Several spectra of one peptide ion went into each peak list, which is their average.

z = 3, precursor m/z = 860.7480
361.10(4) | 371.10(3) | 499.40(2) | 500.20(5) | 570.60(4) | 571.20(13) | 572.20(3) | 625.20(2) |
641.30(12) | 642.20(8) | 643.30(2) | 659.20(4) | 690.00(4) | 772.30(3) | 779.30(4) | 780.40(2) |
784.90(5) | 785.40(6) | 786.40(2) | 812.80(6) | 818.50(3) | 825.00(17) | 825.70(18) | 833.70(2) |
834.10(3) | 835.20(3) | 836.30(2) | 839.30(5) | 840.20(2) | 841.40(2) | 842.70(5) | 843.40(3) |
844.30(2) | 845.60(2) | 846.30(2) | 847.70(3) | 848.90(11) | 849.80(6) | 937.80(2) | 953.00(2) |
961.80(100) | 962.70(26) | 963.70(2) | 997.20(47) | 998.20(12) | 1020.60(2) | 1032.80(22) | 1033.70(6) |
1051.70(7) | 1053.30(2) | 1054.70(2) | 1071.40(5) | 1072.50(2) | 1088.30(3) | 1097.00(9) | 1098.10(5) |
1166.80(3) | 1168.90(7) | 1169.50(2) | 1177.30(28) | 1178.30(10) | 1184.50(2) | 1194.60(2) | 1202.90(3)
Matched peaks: 641.30 [y5], 772.30 [y6], 1071.40 [y9], 1184.50 [y10], 961.80 [y17++], 997.20 [y18++], 1032.80 [y19++], 1097.00 [y20++], 1177.30 [y21++], 659.20 [b6], 848.90 [b16++], 371.10 [b3-NH3], 500.20 [b4-NH3], 571.20 [b5-NH3], 572.20 [b5-NH3 iso1], 1072.50 [y9 iso1]
Call: QVC(+57.02)EAAPDNAVQLLGELMNQSHR, probability 90%
Molecular formula: C106H174N34O37S2; Monoisotopic mass: 2579.2221 Da; Intensity explained: 54%; Backbone bonds with an ion: 10 of 22; Order taken from the database: Q1-V2, P7-L13, G15-E16, N19-R23

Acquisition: The sample is from Rattus norvegicus. Dissociation method: CID. Expect fragment mass errors of up to 0.5 m/z.